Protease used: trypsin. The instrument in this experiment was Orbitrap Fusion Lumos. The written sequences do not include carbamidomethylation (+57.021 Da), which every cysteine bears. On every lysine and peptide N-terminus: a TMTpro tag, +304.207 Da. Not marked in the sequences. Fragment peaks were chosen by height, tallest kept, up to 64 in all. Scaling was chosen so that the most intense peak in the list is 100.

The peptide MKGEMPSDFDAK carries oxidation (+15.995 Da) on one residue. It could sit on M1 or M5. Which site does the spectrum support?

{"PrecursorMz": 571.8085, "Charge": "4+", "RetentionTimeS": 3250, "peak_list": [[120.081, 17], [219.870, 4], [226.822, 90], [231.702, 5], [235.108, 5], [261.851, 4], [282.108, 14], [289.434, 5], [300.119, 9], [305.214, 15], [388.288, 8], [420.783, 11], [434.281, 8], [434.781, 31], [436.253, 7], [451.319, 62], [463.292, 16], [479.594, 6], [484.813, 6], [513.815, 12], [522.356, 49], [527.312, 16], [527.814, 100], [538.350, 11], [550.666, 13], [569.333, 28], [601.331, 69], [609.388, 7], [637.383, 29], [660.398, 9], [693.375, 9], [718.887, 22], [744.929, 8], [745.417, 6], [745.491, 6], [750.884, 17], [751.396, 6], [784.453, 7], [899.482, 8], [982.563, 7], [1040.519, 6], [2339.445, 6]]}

Localization to M5 is in line with b2^2 at 434.781, b3^2 at 463.292 and b4^2 at 527.814; localization to M1 is not. Modified at M5: MKGEM[+15.9949]PSDFDAK.

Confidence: confident
Annotation: 527.81: b4^2 | 601.33: b5^2 | 451.32: y1 | 522.36: y2 | 434.78: b2^2 | 637.38: y3 | 120.08: Imm-F | 750.88: b8^2 | 463.29: b3^2 | 305.21: intact tag | 282.11: internal-PSD-H2O | 693.38: b7^2 | 300.12: internal-PSD | 899.48: y5 | 436.25: b1 | 784.45: y4